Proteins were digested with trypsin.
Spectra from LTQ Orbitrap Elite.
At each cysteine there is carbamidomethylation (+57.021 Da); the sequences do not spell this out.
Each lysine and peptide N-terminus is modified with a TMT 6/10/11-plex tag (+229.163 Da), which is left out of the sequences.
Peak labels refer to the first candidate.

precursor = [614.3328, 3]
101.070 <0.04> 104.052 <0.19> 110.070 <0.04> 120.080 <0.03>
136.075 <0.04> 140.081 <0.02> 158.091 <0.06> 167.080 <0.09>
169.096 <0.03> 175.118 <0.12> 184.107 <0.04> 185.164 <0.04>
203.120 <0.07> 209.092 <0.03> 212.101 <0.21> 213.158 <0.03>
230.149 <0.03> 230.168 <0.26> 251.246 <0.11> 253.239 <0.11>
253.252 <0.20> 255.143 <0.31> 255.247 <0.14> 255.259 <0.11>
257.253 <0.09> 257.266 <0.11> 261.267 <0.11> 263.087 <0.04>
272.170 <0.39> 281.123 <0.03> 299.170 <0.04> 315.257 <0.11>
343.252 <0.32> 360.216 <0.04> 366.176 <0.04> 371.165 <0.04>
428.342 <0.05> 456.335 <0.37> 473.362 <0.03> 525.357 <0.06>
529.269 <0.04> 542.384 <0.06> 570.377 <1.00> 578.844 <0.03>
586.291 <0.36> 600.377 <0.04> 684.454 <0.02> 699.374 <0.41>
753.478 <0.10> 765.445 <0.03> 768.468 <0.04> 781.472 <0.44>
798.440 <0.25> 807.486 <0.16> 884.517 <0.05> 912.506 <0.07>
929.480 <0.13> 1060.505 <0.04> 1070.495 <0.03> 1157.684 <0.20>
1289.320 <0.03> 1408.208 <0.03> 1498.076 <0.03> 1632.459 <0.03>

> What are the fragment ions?
101.070,Q immonium
104.052,M immonium
158.091,y1-NH3
175.118,y1
184.107,internal NP-CO
185.164,internal VL-CO
212.101,internal NP
213.158,internal VL
230.168,cleaved tag
255.143,y2-NH3
263.087,internal MM
272.170,y2
299.170,internal LGQ
315.257,a1
343.252,b1
428.342,a2
456.335,b2
529.269,y4
542.384,a3
570.377,b3
586.291,y5
699.374,y6
753.478,a5
781.472,b5
798.440,y7
884.517,a6
912.506,b6
929.480,y8

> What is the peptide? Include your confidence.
{"LINPNMMVLGQEPR": 0.99}

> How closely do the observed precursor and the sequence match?
m/z (calc) = 614.3373; error = -7.4 ppm.

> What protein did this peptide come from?
26S proteasome non-ATPase regulatory subunit 14 (MGAL_10B027630, A0A8B6D262), residues 178 to 191.